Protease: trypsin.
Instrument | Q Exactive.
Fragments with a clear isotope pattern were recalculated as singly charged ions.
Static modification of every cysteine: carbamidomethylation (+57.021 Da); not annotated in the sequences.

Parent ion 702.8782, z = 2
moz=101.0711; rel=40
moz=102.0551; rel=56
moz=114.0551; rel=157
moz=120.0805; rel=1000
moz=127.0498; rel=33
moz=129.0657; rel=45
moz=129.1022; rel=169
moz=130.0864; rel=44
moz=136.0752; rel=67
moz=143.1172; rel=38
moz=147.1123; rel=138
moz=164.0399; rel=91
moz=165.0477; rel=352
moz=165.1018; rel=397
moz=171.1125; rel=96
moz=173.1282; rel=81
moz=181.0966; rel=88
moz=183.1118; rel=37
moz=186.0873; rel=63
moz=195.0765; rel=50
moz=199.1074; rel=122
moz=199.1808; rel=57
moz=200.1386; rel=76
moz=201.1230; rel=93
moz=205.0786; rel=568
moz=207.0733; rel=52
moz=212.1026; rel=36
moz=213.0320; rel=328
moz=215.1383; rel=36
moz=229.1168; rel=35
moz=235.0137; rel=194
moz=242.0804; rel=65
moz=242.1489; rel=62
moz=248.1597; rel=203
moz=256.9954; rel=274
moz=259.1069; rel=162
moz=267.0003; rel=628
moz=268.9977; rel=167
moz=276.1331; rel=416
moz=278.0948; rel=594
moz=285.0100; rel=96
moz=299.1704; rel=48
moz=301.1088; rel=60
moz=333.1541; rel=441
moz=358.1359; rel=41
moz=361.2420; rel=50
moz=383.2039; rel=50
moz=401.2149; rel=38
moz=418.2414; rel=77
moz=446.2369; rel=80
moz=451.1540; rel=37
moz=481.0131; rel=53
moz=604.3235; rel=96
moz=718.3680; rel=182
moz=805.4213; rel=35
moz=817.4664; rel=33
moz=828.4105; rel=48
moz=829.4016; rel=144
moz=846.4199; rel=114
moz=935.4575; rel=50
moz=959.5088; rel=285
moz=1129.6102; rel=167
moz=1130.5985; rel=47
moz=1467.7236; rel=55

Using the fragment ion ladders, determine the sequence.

With a charge of 2+, the precursor at m/z 702.8782 amounts to 1403.742 Da as a neutral molecule.

y ladder, starting at 19.018 for water plus a proton, read from the C-terminus:
y1 147.1123: +128.0945 = K
y2 248.1597: +101.0474 = T
y3 361.2420: +113.0823 = L/I
y(n) 604.3235: +243.0815 = perhaps D + Q, or E + N, or G + W (order unknown)
y(n) 718.3680: +114.0445 = N
y(n) 846.4199: +128.0519 = Q
y(n) 959.5088: +113.0889 = L/I
y(n) 1129.6102: +170.1014 = perhaps A + V, or G + L/I (order unknown)
Taking the last y ion from MH+ leaves 275.14 = perhaps F + Q, or K + M(+15.99) (order unknown)

b ions, from the N-terminus, starting at a proton (1.007):
b2 276.1331: +275.1258 = perhaps F + Q, or K + M(+15.99) (order unknown)
b3 333.1541: +57.0210 = G
b4 446.2369: +113.0828 = L/I

So far the sequence reads <275.1258>GLLQN<243.0815>LTK, with masses in place of the unread parts. L stands for leucine or isoleucine, which have the same mass.

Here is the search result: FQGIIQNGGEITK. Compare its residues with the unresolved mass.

Gap 275.1258 -> FQ (275.127)
Gap 243.0815 -> GGE (243.086)
The peptide's calculated mass is 1403.741 Da.

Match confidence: 99%
Explained peaks:
101.0711  Imm-Q
102.0551  Imm-E
120.0805  Imm-F
129.1022  y1-H2O
130.0864  y1-NH3
147.1123  y1
248.1597  y2
259.1069  b2-NH3
276.1331  b2
299.1704  internal-QGI
333.1541  b3
358.1359  internal-NGGE
361.2420  y3
418.2414  a4
446.2369  b4
604.3235  y6
718.3680  y7
828.4105  y8-H2O
829.4016  y8-NH3
846.4199  y8
959.5088  y9
1129.6102  y11